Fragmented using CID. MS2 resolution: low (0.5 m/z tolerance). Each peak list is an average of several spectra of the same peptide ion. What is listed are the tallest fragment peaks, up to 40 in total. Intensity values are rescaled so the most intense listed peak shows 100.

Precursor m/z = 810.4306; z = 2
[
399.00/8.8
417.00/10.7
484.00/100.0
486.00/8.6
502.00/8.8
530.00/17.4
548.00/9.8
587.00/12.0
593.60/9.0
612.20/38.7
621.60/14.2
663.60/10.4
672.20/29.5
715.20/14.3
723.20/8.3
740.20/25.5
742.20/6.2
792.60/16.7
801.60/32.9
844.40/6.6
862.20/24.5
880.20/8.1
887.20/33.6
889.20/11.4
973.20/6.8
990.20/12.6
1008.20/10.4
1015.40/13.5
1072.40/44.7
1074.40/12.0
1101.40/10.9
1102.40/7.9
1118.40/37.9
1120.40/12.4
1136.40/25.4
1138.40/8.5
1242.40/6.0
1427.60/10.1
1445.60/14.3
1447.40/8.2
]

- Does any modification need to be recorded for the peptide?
  None to report.

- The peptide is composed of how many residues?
  14 residues.

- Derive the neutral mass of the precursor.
  Evaluating 2 × (m/z − 1.00728) gives 1618.847 Da.

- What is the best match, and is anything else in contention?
  EFTGLGQFQQPIVR
Assignment confidence: very strong, 99%
Competing matches: none found

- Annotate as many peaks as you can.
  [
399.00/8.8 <?>
417.00/10.7 <b4-H2O>
484.00/100.0 <y4>
486.00/8.6 <?>
502.00/8.8 <?>
530.00/17.4 <b5-H2O>
548.00/9.8 <b5>
587.00/12.0 <b6-H2O>
593.60/9.0 <?>
612.20/38.7 <y5>
621.60/14.2 <y11^2>
663.60/10.4 <?>
672.20/29.5 <y12^2>
715.20/14.3 <b7-H2O>
723.20/8.3 <y6-NH3>
740.20/25.5 <y6>
742.20/6.2 <?>
792.60/16.7 <?>
801.60/32.9 <precursor-H2O^2>
844.40/6.6 <?>
862.20/24.5 <b8-H2O>
880.20/8.1 <b8>
887.20/33.6 <y7>
889.20/11.4 <?>
973.20/6.8 <?>
990.20/12.6 <b9-H2O>
1008.20/10.4 <b9>
1015.40/13.5 <y8>
1072.40/44.7 <y9>
1074.40/12.0 <?>
1101.40/10.9 <?>
1102.40/7.9 <?>
1118.40/37.9 <b10-H2O>
1120.40/12.4 <?>
1136.40/25.4 <b10>
1138.40/8.5 <?>
1242.40/6.0 <y11>
1427.60/10.1 <b13-H2O>
1445.60/14.3 <b13>
1447.40/8.2 <?>
]

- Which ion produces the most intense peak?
  m/z 484.00, ion y4, the last 4 residues (PIVR), charge 1+.